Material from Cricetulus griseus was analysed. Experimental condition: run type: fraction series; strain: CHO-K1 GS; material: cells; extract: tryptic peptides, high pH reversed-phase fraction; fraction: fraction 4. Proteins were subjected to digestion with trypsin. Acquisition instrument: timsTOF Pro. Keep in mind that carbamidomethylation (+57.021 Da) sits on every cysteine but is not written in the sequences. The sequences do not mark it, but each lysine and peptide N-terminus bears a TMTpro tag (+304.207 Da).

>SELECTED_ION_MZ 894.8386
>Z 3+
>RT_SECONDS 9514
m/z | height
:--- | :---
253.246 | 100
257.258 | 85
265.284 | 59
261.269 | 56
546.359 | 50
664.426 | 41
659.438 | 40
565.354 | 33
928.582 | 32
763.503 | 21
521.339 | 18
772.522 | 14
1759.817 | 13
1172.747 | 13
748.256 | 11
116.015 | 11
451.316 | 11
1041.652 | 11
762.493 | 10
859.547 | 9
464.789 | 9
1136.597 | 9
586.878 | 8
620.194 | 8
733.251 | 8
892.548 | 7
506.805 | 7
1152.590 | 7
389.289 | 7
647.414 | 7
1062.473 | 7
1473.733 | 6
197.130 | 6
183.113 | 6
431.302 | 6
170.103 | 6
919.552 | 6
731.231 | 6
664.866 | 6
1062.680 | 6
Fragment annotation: 451.316 y1 +K, 565.354 y2 +N, 664.426 y3 +V, 763.503 y4 +V, 892.548 y5 +E, 546.359 b3 +GAI, 659.438 b4 +I, 772.522 b5 +L, 859.547 b6 +S, 1172.747 b9 +SLL, 647.414 y3-NH3, 928.582 b7-H2O, 1041.652 b8-H2O
Likeliest peptide: GAIILSSLLQSCDQEVVNK
Certainty: almost certain, 99%
Calculated mass: 2681.4919 Da; Error: +0.8 ppm; Matched intensity: 37%